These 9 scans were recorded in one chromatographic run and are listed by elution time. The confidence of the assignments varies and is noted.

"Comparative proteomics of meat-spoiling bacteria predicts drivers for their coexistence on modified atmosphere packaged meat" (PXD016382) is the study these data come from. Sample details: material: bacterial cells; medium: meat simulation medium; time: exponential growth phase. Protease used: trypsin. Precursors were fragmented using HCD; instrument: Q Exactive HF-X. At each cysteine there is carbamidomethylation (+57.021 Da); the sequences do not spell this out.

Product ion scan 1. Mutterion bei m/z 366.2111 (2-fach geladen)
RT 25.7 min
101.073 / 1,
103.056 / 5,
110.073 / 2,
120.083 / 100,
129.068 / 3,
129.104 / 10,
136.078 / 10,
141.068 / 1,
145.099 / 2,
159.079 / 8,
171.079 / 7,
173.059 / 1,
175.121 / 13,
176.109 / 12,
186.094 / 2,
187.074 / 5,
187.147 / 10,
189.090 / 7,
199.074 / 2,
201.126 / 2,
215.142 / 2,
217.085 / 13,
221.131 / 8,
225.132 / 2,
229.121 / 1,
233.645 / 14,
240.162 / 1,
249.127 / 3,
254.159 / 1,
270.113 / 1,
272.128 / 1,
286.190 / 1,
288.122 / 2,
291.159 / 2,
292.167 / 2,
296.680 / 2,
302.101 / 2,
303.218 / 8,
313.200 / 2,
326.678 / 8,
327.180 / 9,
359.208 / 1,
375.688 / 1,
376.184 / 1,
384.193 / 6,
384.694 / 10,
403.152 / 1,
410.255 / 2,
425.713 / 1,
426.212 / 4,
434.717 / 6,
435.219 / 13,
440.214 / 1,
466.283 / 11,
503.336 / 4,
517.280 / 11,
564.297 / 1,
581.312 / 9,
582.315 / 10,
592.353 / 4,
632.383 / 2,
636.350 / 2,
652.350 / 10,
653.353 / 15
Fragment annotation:
mz,ion
175.121,y1 +R
359.208,y3 +PS
517.280,y5 +SA
215.142,b2 +TL
187.147,a2
Match: TLSAPSR
ID confidence: leaning
Neutral mass: 730.408 Da

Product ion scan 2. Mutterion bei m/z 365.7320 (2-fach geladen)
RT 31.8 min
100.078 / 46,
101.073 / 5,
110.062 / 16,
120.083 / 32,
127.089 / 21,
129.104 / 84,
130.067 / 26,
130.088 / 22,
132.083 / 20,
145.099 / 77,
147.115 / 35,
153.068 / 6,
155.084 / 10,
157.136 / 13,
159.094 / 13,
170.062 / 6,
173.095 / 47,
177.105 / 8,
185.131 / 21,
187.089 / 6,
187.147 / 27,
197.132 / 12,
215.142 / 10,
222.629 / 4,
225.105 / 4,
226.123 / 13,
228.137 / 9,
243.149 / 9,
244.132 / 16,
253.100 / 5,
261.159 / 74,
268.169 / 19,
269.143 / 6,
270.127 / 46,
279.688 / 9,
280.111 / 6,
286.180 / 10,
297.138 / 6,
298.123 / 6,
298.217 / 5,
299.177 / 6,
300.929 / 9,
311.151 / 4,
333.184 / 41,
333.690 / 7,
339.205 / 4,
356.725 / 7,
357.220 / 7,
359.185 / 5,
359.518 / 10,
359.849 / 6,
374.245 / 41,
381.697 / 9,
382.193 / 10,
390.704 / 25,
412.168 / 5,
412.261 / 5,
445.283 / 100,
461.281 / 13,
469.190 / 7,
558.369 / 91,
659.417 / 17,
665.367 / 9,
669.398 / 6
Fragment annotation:
mz,ion
147.115,y1 +K
261.159,y2 +N
374.245,y3 +I
445.283,y4 +A
558.369,y5 +L
279.688,y5(2+)
659.417,y6 +T
173.095,b2 +AT
286.180,b3 +L
357.220,b4 +A
129.104,y1-18
130.088,y1-17
243.149,y2-18
244.132,y2-17
155.084,b2-18
268.169,b3-18
339.205,b4-18
145.099,a2
356.725,precursor-18(2+)
157.136,LA-28 internal
185.131,LA internal
187.147,TL-28 internal
197.132,TL-18 internal
215.142,TL internal
228.137,IN internal
298.217,LAI internal
299.177,AIN internal
412.261,LAIN internal
Match: ATLAINK
ID confidence: confident
PTMs: none
Precursor error: +15.0 ppm
Explained intensity: 63%
Backbone bonds with an ion: 6 of 6
Neutral mass: 729.449 Da
Order not fixed by the main ion series: none

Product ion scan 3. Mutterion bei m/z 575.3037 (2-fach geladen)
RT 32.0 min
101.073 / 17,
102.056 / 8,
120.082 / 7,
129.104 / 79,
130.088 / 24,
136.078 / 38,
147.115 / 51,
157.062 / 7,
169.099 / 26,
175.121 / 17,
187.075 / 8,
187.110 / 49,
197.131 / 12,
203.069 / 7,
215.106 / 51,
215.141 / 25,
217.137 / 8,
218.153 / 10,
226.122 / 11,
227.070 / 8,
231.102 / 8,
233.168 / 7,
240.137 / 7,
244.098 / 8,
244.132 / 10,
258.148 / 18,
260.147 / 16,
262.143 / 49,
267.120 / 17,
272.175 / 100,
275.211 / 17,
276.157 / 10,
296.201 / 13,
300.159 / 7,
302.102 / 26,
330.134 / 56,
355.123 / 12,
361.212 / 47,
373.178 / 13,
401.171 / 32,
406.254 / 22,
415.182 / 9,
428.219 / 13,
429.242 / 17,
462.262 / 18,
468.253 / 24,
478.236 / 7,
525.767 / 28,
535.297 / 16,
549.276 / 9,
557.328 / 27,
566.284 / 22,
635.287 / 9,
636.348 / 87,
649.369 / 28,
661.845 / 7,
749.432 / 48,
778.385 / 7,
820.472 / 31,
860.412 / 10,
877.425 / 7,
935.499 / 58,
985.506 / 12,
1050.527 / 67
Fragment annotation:
mz,ion
147.115,y1 +K
275.211,y2 +K
406.254,y3 +M
535.297,y4 +E
636.348,y5 +T
749.432,y6 +I
820.472,y7 +A
935.499,y8 +D
468.253,y8(2+)
1050.527,y9 +D
525.767,y9(2+)
215.106,b2 +VD
330.134,b3 +D
401.171,b4 +A
129.104,y1-18
130.088,y1-17
187.110,a2
373.178,a4
187.075,DA internal
197.131,IT-18 internal
215.141,IT internal
231.102,TE internal
260.147,MK internal
300.159,DAI internal
302.102,DDA internal
102.056,imm E
Match: VDDAITEMKK
ID confidence: confident
PTMs: none
Precursor error: +15.8 ppm
Explained intensity: 57%
Backbone bonds with an ion: 9 of 9
Neutral mass: 1148.593 Da
Order not fixed by the main ion series: none

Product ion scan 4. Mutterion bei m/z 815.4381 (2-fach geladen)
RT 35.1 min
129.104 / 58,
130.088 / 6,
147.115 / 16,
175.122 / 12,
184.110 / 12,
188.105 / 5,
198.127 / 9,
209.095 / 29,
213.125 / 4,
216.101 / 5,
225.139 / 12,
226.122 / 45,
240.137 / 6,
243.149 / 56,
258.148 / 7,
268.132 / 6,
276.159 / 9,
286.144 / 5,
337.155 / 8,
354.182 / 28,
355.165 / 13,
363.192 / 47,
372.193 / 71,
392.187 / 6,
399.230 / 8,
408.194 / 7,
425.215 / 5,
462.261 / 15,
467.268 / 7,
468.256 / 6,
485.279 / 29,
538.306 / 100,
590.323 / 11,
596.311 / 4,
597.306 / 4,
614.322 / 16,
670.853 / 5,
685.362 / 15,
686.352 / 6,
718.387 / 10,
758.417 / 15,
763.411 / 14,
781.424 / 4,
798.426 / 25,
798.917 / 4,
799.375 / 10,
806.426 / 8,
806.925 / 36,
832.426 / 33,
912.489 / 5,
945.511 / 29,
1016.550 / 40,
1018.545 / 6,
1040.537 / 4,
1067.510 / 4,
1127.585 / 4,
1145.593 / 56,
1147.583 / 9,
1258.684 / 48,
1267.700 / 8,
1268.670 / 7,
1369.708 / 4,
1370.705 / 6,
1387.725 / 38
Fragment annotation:
mz,ion
147.115,y1 +K
276.159,y2 +E
363.192,y3 +S
462.261,y4 +V
590.323,y5 +Q
718.387,y6 +Q
832.426,y7 +N
945.511,y8 +L
1016.550,y9 +A
1145.593,y10 +E
1258.684,y11 +I
1387.725,y12 +E
758.417,y13(2+) +K
243.149,b2 +NK
372.193,b3 +E
485.279,b4 +I
614.322,b5 +E
685.362,b6 +A
912.489,b8 +LN
129.104,y1-18
130.088,y1-17
258.148,y2-18
1127.585,y10-18
1369.708,y12-18
1370.705,y12-17
225.139,b2-18
226.122,b2-17
354.182,b3-18
355.165,b3-17
467.268,b4-18
468.256,b4-17
596.311,b5-18
781.424,b7-17
806.426,precursor-18(2+)
806.925,precursor-17(2+)
Match: NKEIEALNQQVSEK
ID confidence: confident
PTMs: none
Precursor error: +15.1 ppm
Explained intensity: 71%
Backbone bonds with an ion: 13 of 13
Neutral mass: 1628.862 Da
Order not fixed by the main ion series: none

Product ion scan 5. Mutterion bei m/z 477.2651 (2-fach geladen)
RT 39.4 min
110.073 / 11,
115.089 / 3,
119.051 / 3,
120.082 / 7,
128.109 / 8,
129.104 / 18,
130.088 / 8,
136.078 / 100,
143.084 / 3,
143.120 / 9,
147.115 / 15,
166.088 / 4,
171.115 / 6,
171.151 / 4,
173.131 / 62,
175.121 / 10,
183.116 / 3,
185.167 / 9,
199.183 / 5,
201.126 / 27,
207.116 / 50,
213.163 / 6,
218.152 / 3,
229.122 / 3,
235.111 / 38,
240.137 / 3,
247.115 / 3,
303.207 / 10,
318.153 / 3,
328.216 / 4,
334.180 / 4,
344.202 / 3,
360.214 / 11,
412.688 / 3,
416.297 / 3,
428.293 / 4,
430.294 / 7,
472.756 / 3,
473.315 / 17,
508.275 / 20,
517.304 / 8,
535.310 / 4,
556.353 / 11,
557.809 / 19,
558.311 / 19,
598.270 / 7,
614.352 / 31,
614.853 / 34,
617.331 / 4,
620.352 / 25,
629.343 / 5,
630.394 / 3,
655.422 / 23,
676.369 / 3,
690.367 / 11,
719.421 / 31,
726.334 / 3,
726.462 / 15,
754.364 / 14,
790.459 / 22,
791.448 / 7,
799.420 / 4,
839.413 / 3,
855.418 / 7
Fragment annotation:
mz,ion
147.115,y1 +K
303.207,y3 +GV
473.315,y5 +GI
620.352,y6 +M[Oxidation]
719.421,y7 +V
360.214,y7(2+)
790.459,y8 +A
235.111,b2 +YA
334.180,b3 +V
129.104,y1-18
130.088,y1-17
556.353,y6-64
655.422,y7-64
328.216,y7-64(2+)
726.462,y8-64
207.116,a2
143.120,AV-28 internal
171.115,AV internal
247.115,VM[Oxidation] internal
318.153,AVM[Oxidation] internal
136.078,imm Y
Match: YAVM[Oxidation]GIGVK
ID confidence: confident
PTMs: oxidation on M4
Precursor error: +11.0 ppm
Explained intensity: 51%
Backbone bonds with an ion: 6 of 8
Neutral mass: 952.516 Da
Order not fixed by the main ion series: G5-I6, G7-V8

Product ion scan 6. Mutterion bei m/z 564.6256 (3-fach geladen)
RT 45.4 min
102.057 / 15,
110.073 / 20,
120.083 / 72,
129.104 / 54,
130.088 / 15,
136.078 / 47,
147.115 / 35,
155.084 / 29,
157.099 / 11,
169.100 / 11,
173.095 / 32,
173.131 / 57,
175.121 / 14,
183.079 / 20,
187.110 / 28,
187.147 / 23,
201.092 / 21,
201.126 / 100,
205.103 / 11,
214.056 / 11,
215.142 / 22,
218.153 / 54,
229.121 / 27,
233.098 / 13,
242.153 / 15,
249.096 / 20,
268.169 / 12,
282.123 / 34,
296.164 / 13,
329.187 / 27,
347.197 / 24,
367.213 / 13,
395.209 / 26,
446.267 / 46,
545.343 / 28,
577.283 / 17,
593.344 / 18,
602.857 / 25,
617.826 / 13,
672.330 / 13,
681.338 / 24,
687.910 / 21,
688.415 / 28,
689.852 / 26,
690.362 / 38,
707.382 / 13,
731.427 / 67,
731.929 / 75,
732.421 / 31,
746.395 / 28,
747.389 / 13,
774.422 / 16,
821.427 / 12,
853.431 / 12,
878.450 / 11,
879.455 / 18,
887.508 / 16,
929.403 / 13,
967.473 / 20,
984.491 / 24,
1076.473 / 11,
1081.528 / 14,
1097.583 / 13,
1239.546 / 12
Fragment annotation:
mz,ion
147.115,y1 +K
218.153,y2 +A
347.197,y3 +E
446.267,y4 +V
593.344,y5 +F
707.382,y6 +N
821.427,y7 +N
984.491,y8 +Y
1097.583,y9 +I
617.826,y10(2+) +H
689.852,y12(2+) +GS
746.395,y13(2+) +L
201.092,b2 +EA
129.104,y1-18
130.088,y1-17
201.126,y2-17
329.187,y3-18
681.338,y12-17(2+)
183.079,b2-18
296.164,b3-18
577.283,b6-18
690.362,b7-18
853.431,b8-18
967.473,b9-18
1081.528,b10-18
102.057,a1
173.095,a2
229.121,VE internal
242.153,ALG internal
282.123,GSH internal
395.209,LGSH internal
110.073,imm H
120.083,imm F
136.078,imm Y
Match: EALGSHIYNNFVEAK
ID confidence: confident
PTMs: none
Precursor error: +13.9 ppm
Explained intensity: 59%
Backbone bonds with an ion: 12 of 14
Neutral mass: 1690.855 Da
Order not fixed by the main ion series: E1-A2, G4-S5

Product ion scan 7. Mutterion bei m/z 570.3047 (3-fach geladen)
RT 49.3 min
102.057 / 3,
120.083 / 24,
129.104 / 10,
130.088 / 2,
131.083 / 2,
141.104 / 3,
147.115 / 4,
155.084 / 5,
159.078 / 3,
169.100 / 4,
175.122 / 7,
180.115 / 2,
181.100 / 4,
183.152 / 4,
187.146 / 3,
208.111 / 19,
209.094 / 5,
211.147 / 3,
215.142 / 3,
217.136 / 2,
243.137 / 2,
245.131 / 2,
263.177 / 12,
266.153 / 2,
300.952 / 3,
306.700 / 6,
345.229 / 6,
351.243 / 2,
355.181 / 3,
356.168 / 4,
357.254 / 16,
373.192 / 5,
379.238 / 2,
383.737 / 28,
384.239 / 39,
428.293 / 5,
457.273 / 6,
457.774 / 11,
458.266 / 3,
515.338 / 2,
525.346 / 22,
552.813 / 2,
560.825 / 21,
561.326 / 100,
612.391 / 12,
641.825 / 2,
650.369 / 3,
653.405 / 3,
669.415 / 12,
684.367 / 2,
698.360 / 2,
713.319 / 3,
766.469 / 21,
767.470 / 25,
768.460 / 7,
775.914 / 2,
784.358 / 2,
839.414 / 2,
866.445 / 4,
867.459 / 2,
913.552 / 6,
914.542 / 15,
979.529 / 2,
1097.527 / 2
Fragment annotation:
mz,ion
175.122,y1 +R
650.369,y5
866.445,y7 +TD
979.529,y8 +L
775.914,y13(2+)
159.078,b2 +AS
131.083,a2
102.057,imm E
Match: ASDTLELLTDSPYKR
ID confidence: fairly confident
PTMs: none
Precursor error: +14.2 ppm
Explained intensity: 5%
Backbone bonds with an ion: 5 of 14
Neutral mass: 1707.892 Da
Order not fixed by the main ion series: A1-S2, D3-L7, T9-D10, S11-K14

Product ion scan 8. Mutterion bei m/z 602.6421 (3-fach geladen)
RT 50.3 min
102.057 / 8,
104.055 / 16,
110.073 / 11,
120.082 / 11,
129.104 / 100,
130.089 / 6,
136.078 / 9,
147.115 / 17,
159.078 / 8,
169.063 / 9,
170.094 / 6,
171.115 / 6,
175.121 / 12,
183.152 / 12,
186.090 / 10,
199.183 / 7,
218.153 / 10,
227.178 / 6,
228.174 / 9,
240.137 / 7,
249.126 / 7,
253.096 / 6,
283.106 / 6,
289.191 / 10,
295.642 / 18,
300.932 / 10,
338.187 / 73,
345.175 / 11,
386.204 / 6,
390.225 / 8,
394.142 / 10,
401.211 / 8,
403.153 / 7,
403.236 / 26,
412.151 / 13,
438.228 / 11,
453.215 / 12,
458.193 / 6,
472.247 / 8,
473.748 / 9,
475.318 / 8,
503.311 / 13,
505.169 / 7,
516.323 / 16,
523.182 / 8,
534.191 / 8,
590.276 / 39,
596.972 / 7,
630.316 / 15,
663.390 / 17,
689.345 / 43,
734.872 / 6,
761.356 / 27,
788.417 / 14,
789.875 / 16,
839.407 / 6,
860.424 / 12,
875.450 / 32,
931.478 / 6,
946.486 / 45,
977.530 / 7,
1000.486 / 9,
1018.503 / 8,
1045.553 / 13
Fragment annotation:
mz,ion
175.121,y1 +R
338.187,y2 +Y
453.215,y3 +D
590.276,y4 +H
295.642,y4(2+)
689.345,y5 +V
345.175,y5(2+)
788.417,y6 +V
875.450,y7 +S
438.228,y7(2+)
946.486,y8 +A
473.748,y8(2+)
1045.553,y9 +V
789.875,y14(2+)
839.407,y15(2+) +V
228.174,b2 +KV
630.316,b6
761.356,b7 +M
860.424,b8 +V
931.478,b9 +A
1018.503,b10 +S
734.872,b14(2+)
1000.486,b10-18
596.972,precursor-17(3+)
159.078,SA internal
171.115,VA internal
253.096,HD internal
403.153,SAED internal
102.057,imm E
104.055,imm M
110.073,imm H
136.078,imm Y
Match: KVSAEDMVASVVHDYR
ID confidence: confident
PTMs: none
Precursor error: +14.8 ppm
Explained intensity: 57%
Backbone bonds with an ion: 12 of 15
Neutral mass: 1804.904 Da
Order not fixed by the main ion series: S3-D6

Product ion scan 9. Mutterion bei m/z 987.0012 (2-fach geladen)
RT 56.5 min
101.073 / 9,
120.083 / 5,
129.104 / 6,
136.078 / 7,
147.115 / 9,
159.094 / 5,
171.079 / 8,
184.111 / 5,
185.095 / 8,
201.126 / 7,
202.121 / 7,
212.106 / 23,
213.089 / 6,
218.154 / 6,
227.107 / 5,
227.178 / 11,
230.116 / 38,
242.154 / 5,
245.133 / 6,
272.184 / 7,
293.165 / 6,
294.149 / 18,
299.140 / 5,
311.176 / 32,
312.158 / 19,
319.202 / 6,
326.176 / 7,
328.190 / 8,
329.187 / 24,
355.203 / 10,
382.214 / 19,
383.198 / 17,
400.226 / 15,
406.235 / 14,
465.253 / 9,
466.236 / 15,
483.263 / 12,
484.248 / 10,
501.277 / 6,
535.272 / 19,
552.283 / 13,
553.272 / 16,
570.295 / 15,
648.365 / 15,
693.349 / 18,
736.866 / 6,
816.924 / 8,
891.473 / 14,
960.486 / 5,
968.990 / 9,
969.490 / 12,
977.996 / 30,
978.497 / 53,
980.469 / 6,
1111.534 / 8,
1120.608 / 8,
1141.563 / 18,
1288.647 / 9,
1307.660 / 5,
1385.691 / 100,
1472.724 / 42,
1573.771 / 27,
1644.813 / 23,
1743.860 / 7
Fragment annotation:
mz,ion
147.115,y1 +K
218.154,y2 +A
319.202,y3 +T
406.235,y4 +S
535.272,y5 +E
648.365,y6 +L
891.473,y8 +GW
978.497,y9 +S
1141.563,y10 +Y
1288.647,y11 +F
1385.691,y12 +P
693.349,y12(2+)
1472.724,y13 +S
736.866,y13(2+)
1573.771,y14 +T
1644.813,y15 +A
1743.860,y16 +V
230.116,b2 +QT
329.187,b3 +V
400.226,b4 +A
501.277,b5 +T
129.104,y1-18
201.126,y2-17
960.486,y9-18
212.106,b2-18
213.089,b2-17
311.176,b3-18
312.158,b3-17
382.214,b4-18
383.198,b4-17
483.263,b5-18
484.248,b5-17
570.295,b6-18
101.073,a1
202.121,a2
977.996,precursor-18(2+)
185.095,SP internal
245.133,PF internal
120.083,imm F
136.078,imm Y
159.094,imm W
Match: QTVATSPFYSGWLESTAK
ID confidence: confident
PTMs: none
Precursor error: +15.2 ppm
Explained intensity: 78%
Backbone bonds with an ion: 15 of 17
Neutral mass: 1971.988 Da
Order not fixed by the main ion series: Q1-T2, G11-W12